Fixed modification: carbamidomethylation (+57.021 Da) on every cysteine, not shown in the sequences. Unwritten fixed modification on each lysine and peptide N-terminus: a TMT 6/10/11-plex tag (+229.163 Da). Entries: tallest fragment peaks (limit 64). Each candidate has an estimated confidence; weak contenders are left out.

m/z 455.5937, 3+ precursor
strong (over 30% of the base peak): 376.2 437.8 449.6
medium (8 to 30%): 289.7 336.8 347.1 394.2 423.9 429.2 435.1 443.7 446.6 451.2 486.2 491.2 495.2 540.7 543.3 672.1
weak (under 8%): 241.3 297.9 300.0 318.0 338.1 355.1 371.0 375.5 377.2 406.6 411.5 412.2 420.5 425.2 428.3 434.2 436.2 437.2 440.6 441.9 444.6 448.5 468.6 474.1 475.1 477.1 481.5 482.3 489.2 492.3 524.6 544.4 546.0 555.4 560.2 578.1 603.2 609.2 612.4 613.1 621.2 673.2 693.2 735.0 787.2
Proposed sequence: ITVEDSDK
Est. probability: 99%
Modified residues: only the fixed ones
Formula: C53[13C]8H103N11[15N]2O21
Theoretical neutral mass: 1363.7601 Da
Matched intensity: 57%
Bond coverage: 5 of 7
Source protein: Mitochondrial disaggregase (Clpb, Q60649)
Taxon: Mus musculus
Observed mass: 1363.759 Da
Stretches of unproven order: I1-V3
Peak assignments:
m/z 289.7: y(3)^2+
m/z 336.8: b(4)^2+
m/z 347.1: y(4)^2+
m/z 376.2: y(1)
m/z 377.2: y(1) iso1
m/z 394.2: b(5)^2+
m/z 437.8: b(6)^2+
m/z 449.6: prec-H2O^3+
m/z 486.2: b(7)-H2O^2+
m/z 491.2: y(2)
m/z 492.3: y(2) iso1
m/z 495.2: b(7)^2+
m/z 543.3: b(3)
m/z 544.4: b(3) iso1
m/z 672.1: b(4)
m/z 673.2: b(4) iso1
m/z 693.2: y(4)

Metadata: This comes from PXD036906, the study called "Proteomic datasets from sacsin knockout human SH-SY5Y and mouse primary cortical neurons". Species of origin: Mus musculus. Digestion enzyme: trypsin. Fragment ions were generated by CID. Fragment m/z values are accurate only to about 0.5.